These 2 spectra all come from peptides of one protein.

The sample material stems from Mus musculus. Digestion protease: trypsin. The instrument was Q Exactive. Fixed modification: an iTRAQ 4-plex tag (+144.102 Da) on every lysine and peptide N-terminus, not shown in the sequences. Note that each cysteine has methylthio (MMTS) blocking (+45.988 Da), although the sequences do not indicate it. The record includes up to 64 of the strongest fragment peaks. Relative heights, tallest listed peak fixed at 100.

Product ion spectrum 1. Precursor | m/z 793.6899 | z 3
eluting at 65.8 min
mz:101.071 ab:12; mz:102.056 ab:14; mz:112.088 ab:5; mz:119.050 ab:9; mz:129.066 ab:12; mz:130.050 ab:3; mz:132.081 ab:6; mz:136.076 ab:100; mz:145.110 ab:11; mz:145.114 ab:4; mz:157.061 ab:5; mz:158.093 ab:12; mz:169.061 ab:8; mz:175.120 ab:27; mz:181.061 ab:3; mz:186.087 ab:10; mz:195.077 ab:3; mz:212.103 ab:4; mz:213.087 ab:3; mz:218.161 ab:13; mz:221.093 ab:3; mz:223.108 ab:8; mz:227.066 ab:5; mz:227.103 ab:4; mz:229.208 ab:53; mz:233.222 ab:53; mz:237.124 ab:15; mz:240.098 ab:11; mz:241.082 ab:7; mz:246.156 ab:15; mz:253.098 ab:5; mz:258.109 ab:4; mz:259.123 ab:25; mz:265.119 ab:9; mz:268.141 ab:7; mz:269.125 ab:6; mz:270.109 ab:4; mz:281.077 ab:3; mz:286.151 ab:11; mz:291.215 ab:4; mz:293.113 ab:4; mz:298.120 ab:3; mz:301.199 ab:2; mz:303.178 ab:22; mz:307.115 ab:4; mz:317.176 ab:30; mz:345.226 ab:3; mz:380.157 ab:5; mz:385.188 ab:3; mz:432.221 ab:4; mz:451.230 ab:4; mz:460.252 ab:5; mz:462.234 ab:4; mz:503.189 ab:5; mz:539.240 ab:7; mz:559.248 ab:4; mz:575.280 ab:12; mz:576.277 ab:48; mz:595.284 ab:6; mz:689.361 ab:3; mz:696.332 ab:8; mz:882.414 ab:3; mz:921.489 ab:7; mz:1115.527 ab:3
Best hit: TTNDLEDSYGQEWTYEQR
Reliability: 99%
Could also be: none
Fragment ions: 101.071 is Imm-Q, 102.056 is Imm-E, 112.088 is Imm-R-NH3, 136.076 is Imm-Y, 145.110 is cleaved tag, 158.093 is y1-NH3, 175.120 is y1, 218.161 is a1, 246.156 is b1, 286.151 is y2-NH3, 303.178 is y2, 432.221 is y3, 559.248 is b4-NH3, 576.277 is b4, 595.284 is y4, 689.361 is b5, 696.332 is y5, 882.414 is y6

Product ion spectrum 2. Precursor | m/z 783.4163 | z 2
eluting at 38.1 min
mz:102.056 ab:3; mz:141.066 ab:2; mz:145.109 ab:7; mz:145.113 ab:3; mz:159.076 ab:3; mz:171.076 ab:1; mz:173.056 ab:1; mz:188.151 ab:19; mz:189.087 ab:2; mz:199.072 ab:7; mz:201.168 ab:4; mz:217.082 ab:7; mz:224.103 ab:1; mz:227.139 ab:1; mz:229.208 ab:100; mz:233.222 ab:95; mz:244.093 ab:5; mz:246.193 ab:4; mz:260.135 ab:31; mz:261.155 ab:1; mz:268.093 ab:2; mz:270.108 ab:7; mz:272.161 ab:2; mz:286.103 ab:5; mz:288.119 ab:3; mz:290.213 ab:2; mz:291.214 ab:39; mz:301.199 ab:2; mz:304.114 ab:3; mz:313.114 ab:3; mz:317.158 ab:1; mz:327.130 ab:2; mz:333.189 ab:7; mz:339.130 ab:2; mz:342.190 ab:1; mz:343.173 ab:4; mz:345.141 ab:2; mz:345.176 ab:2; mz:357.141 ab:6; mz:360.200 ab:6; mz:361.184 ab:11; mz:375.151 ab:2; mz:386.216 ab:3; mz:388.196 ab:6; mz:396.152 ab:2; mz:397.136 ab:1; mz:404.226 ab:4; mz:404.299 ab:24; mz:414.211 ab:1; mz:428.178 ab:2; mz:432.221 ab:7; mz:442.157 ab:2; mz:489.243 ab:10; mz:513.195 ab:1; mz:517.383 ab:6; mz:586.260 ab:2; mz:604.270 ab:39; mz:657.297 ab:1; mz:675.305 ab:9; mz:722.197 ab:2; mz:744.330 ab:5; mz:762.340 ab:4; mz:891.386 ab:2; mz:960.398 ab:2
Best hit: DTAGDASESALLK
Reliability: 99%
Could also be: none
Fragment ions: 102.056 is Imm-E, 145.109 is cleaved tag, 244.093 is int AGD, 260.135 is b1, 270.108 is int ASE-H2O, 272.161 is int SAL, 286.103 is int SES-H2O, 288.119 is int ASE, 291.214 is y1, 304.114 is int SES, 333.189 is a2, 343.173 is b2-H2O, 345.141 is int TAGD, 361.184 is b2, 375.151 is int ASES, 404.226 is a3, 404.299 is y2, 414.211 is b3-H2O, 432.221 is b3, 489.243 is b4, 517.383 is y3, 586.260 is b5-H2O, 604.270 is b5, 657.297 is b6-H2O, 675.305 is b6, 744.330 is b7-H2O, 762.340 is b7, 891.386 is b8, 960.398 is b9-H2O

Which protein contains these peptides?
Sodium/potassium-transporting ATPase subunit alpha-2 (Atp1a2, Q6PIE5).

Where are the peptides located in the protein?
DTAGDASESALLK (444-456), TTNDLEDSYGQEWTYEQR (891-908).

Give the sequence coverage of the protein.
They cover 31 of 1020 residues (3%).